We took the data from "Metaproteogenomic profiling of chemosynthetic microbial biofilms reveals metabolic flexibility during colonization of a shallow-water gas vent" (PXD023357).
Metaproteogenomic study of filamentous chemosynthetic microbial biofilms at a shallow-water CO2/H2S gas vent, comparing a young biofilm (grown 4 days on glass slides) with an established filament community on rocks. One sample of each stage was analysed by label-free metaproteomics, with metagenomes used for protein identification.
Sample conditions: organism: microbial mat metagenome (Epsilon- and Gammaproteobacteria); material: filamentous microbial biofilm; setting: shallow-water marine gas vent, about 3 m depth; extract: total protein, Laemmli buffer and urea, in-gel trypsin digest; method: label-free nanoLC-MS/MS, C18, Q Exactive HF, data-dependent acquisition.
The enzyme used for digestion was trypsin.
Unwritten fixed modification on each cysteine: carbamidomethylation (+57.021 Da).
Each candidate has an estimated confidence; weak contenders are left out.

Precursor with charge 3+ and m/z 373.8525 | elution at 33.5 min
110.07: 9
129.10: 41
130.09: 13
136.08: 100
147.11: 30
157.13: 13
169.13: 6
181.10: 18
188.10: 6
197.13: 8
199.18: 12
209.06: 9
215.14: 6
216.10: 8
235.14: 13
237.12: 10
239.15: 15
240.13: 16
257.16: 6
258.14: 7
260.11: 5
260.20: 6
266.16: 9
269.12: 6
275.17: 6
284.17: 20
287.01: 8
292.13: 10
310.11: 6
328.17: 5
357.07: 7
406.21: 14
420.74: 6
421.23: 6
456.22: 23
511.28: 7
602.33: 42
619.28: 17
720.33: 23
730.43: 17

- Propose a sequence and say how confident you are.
  NTAITYGDHK [0.99]

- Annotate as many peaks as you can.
  147.11 = y1 | 284.17 = y2 | 456.22 = y4 | 619.28 = y5 | 720.33 = y6 | 216.10 = b2 | 129.10 = y1-18 | 130.09 = y1-17 | 266.16 = y2-18 | 269.12 = b3-18 | 188.10 = a2 | 197.13 = int. IT-18 | 215.14 = int. IT | 310.11 = int. GDH | 110.07 = immonium H | 136.08 = immonium Y

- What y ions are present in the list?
  y1, y2, y4, y5 and y6.